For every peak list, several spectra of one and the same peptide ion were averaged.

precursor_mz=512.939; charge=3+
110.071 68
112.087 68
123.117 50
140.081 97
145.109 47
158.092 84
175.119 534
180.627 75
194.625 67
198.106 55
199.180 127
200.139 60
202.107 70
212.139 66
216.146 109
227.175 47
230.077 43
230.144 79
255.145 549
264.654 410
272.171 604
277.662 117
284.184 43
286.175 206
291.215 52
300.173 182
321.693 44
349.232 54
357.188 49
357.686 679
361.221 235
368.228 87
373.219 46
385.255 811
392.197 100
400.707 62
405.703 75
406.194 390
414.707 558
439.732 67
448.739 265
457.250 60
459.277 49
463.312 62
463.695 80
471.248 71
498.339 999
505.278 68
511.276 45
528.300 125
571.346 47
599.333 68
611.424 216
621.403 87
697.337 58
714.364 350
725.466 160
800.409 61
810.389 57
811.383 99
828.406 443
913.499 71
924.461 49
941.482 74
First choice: (+144.10)-RSAS(+79.97)ADNLILPR
Certainty: 0.99
Alternatives: none in contention
Calculated monoisotopic mass: 1535.7943 Da; Bonds covered: 8 of 11; Species: Mus musculus; Order not shown by the fragments: R1-S2, S4-D6
Identified fragments:
112.087 imm. R-NH3
145.109 intact tag
158.092 y(1)-NH3
175.119 y(1)
194.625 b(2)++
199.180 LI-CO internal
227.175 LI internal
230.077 DN internal
230.144 b(3)++
255.145 y(2)-NH3
264.654 b(4)-H3PO4++
272.171 y(2)
300.173 b(5)-H3PO4++
357.686 b(6)-H3PO4++
368.228 y(3)-NH3
385.255 y(3)
414.707 b(7)-H3PO4++
459.277 b(3)
463.695 b(7)++
471.248 b(8)-H3PO4++
498.339 y(4)
528.300 b(4)-H3PO4
599.333 b(5)-H3PO4
611.424 y(5)
714.364 b(6)-H3PO4
725.466 y(6)
828.406 b(7)-H3PO4
941.482 b(8)-H3PO4

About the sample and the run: The sample is from Mus musculus. Peptide fragmentation: HCD.